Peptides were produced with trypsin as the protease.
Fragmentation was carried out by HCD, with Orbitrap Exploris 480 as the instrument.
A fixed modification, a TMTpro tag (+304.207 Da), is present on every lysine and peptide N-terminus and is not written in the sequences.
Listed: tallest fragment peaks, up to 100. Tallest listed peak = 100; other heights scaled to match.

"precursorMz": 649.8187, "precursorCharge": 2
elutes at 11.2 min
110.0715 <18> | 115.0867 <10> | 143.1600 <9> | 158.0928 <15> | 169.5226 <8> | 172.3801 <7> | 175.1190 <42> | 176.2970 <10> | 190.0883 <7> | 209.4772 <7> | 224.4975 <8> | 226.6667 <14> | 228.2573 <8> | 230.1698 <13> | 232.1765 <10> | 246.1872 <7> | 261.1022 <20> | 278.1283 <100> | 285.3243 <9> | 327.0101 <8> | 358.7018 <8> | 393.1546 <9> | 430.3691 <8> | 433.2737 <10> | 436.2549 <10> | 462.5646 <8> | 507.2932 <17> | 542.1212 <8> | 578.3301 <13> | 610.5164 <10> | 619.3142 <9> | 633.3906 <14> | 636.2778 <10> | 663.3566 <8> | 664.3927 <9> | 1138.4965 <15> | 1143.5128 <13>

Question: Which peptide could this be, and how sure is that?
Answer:
- QTETAADCR, almost certain, 99%

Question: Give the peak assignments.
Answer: 278.1283: y2, 175.1190: y1, 261.1022: y2-NH3, 158.0928: y1-NH3, 433.2737: b1, 636.2778: y6, 393.1546: y3

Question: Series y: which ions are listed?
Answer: y1, y2, y3 and y6.